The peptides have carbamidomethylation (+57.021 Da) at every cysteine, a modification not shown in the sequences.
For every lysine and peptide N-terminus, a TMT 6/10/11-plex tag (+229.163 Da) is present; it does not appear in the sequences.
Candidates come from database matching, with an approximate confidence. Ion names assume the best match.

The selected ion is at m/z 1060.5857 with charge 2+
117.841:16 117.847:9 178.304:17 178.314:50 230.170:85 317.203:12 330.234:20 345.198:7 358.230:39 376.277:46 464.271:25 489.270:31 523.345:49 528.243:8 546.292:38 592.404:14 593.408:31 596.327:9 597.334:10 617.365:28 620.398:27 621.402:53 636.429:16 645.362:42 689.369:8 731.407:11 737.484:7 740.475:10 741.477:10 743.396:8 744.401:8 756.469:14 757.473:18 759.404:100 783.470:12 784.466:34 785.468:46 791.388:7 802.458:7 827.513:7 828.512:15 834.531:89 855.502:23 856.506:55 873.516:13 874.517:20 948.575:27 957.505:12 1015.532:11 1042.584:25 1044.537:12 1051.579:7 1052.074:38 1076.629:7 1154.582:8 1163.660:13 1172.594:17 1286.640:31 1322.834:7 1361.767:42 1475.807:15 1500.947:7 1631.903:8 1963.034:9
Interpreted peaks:
376.277  y1
523.345  y2
636.429  y3
737.484  y4
834.531  y5
948.575  y6
1076.629  y7
1163.660  y8
1361.767  y10
1475.807  y11
1631.903  y13
358.230  b1
489.270  b2
546.292  b3
645.362  b4
759.404  b5
957.505  b7
1044.537  b8
1172.594  b9
1286.640  b10
1154.582  b9-H2O
330.234  a1
617.365  a4
731.407  a5
1051.579  precursor-H2O++
1052.074  precursor-NH3++
528.243  internal-PTSQN
230.170  intact tag
Interpretation: QMGVNPTSQNPTLFK (confidence 99%)
Modifications: only the fixed ones
Molecular formula: C88[13C]8H156N22[15N]2O27S
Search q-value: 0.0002
Precursor neutral mass: 2119.157 Da
Order not fixed by the main ion series: P6-T7

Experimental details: Derived from Arabidopsis thaliana. The sample: strain: Col-4; material: seedlings; genotype: wild type; medium: half-strength Murashige and Skoog, 1% sucrose, agar; fraction: 5. The protease used was trypsin. Precursors were fragmented using HCD; instrument: Orbitrap Fusion Lumos.